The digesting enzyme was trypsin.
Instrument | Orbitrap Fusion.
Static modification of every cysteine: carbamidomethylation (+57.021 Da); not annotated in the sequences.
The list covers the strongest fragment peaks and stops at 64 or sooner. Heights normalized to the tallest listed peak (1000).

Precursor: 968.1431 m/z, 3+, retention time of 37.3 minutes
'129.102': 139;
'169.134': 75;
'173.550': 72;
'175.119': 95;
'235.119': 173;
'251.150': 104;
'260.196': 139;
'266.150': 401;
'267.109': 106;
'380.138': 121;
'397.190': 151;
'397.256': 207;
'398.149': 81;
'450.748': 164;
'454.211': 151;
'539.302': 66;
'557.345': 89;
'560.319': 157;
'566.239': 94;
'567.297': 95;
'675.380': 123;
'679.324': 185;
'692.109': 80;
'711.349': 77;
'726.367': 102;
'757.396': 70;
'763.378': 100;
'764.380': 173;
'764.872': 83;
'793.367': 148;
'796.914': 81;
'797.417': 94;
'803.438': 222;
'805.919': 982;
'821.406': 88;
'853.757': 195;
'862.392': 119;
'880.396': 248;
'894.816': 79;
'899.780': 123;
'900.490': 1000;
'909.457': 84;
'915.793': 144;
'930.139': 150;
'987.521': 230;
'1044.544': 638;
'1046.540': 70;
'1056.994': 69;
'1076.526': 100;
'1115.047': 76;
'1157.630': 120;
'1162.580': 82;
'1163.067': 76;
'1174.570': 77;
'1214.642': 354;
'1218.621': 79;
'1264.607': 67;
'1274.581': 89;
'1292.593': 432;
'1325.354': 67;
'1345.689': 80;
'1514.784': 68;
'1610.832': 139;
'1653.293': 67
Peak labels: 175.12 y1; 757.40 y17^2; 1610.83 y18; 805.92 y18^2; 267.11 b2; 398.15 b3; 566.24 b5; 679.32 b6; 793.37 b7; 397.19 b7^2; 880.40 b8; 1076.53 b10; 1292.59 b12; 1264.61 b27^2; 796.91 y18-18^2; 380.14 b3-18; 862.39 b8-18; 1274.58 b12-18; 797.42 y18-18^2 isotope
Putative peptide: HEMPAINSPVSEPVAM(ox)GLGSPGAGPAGSLR, very likely, 90%
PTMs: oxidation on M16
Molecular formula: C123H200N36O41S2
Calculated monoisotopic mass: 2901.4113 Da
Precursor error: -1.3 ppm
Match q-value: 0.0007
Observed mass: 2901.407 Da
Residues the ladder does not order: H1-E2, P4-A5, P9-V10, S11-E12, V14-G27, S28-L29